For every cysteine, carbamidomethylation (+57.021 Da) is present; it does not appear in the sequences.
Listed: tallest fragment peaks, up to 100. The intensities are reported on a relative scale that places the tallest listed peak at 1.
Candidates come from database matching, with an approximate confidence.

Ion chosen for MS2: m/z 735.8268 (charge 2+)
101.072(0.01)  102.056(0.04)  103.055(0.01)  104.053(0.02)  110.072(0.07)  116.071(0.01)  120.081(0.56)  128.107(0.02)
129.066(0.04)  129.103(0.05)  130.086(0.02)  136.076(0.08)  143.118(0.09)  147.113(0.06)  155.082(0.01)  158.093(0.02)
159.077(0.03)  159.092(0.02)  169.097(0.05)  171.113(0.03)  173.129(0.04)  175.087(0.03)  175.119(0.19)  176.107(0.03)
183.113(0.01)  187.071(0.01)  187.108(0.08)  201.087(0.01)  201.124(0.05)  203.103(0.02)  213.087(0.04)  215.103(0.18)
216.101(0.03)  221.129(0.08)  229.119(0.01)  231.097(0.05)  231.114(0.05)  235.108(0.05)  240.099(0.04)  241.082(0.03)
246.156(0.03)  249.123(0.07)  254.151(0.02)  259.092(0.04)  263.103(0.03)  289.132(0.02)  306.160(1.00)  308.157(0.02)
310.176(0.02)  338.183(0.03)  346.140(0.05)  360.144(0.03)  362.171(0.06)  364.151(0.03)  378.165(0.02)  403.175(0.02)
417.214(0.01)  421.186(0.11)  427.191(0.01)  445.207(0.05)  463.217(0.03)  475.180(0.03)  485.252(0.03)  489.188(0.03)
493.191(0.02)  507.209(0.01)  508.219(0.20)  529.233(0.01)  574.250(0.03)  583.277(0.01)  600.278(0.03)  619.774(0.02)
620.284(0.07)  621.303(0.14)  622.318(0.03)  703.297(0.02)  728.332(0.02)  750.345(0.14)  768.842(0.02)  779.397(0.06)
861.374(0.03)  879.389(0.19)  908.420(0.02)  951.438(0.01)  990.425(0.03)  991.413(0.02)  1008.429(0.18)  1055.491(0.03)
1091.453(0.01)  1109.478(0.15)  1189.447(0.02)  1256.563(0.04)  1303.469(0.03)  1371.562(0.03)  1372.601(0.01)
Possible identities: {"VDFTEEEISN[Deamidated]MR": "99%"}
PTMs: deamidation on N10 | Elemental formula: C61H95N15O25S | Error: +3.1 ppm | Cleavages seen: 11 of 11 | Protein: Ras GTPase-activating-like protein IQGAP2 (IQGAP2, Q13576) | Residues: 172-183 | Organism: Homo sapiens | Neutral mass: 1469.639 Da
Fragment assignments:
- 175.119: y1 +R
- 306.160: y2 +M
- 421.186: y3 +N[Deamidated]
- 508.219: y4 +S
- 621.303: y5 +I
- 750.345: y6 +E
- 879.389: y7 +E
- 1008.429: y8 +E
- 1109.478: y9 +T
- 1371.562: y11 +DF
- 215.103: b2 +VD
- 362.171: b3 +F
- 463.217: b4 +T
- 158.093: y1-NH3
- 289.132: y2-NH3
- 403.175: y3-H2O
- 861.374: y7-H2O
- 990.425: y8-H2O
- 991.413: y8-NH3
- 619.774: y10-H2O²⁺
- 445.207: b4-H2O
- 574.250: b5-H2O
- 703.297: b6-H2O
- 187.108: a2
- 173.129: int. IS-CO
- 183.113: int. IS-H2O
- 201.124: int. IS
- 203.103: int. TE-CO
- 213.087: int. TE-H2O
- 221.129: int. FT-CO
- 231.097: int. TE
- 231.114: int. FT-H2O
- 235.108: int. DF-CO
- 241.082: int. EE-H2O
- 249.123: int. FT
- 259.092: int. EE
- 263.103: int. DF
- 346.140: int. DFT-H2O
- 364.151: int. DFT
- 378.165: int. FTE
- 493.191: int. DFTE
- 507.209: int. FTEE
- 102.056: imm E
- 104.053: imm M
- 120.081: imm F

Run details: The sample was prepared from Homo sapiens. Sample conditions: method: Q Exactive, LC-MS/MS. The protein sample was treated with trypsin for digestion. Fragmented by HCD.